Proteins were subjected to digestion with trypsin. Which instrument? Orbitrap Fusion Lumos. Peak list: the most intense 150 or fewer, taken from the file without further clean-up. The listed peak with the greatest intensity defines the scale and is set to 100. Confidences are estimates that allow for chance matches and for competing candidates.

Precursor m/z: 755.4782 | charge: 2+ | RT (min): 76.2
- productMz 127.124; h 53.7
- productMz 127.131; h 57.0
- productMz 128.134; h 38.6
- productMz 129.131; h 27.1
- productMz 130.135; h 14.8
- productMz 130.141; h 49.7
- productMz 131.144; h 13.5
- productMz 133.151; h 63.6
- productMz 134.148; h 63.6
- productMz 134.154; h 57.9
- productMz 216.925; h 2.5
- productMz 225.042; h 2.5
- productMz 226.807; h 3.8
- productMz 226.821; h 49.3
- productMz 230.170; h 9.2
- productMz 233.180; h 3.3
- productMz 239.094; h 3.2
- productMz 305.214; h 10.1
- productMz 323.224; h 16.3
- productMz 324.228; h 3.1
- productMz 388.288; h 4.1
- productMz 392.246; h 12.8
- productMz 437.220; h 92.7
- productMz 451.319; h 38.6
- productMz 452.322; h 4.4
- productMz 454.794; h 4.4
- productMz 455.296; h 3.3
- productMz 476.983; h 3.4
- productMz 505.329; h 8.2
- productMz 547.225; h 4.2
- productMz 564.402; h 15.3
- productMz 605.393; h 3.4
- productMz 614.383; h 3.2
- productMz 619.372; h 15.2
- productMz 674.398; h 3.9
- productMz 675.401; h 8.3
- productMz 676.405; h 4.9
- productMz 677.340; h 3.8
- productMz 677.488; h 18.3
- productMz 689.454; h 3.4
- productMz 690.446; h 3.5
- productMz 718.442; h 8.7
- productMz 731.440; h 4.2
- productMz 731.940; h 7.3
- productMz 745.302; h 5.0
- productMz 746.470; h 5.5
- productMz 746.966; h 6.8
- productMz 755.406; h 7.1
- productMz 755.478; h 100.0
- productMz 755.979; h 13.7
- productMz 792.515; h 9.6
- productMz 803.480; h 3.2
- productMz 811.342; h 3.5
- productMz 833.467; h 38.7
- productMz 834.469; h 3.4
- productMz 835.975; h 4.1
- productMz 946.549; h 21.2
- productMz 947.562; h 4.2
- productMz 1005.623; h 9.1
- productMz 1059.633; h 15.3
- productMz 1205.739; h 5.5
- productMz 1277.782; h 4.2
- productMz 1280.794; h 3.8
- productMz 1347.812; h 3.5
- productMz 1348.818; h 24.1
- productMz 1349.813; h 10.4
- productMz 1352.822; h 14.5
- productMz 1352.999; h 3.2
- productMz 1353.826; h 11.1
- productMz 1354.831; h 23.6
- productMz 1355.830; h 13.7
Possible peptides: {"(+304.21)-SLNVDILK(+304.21)": "99%"}
Chemical formula: C56[13C]14H122N12[15N]4O19 | Precursor error: -0.3 ppm | Bonds covered: 7 of 7
Ions assigned:
- 127.12: tag reporter
- 127.13: tag reporter
- 128.13: tag reporter
- 129.13: tag reporter
- 130.14: tag reporter
- 130.14: tag reporter
- 131.14: tag reporter
- 133.15: tag reporter
- 134.15: tag reporter
- 134.15: tag reporter
- 305.21: whole tag
- 392.25: b_1
- 451.32: y_1
- 452.32: y_1+i
- 505.33: b_2
- 564.40: y_2
- 619.37: b_3
- 677.49: y_3
- 690.45: a_4
- 718.44: b_4
- 746.47: parent-H2O^2
- 746.97: parent-NH3^2
- 755.48: parent^2
- 755.98: parent^2+i
- 792.52: y_4
- 833.47: b_5
- 834.47: b_5+i
- 946.55: b_6
- 1005.62: y_6
- 1059.63: b_7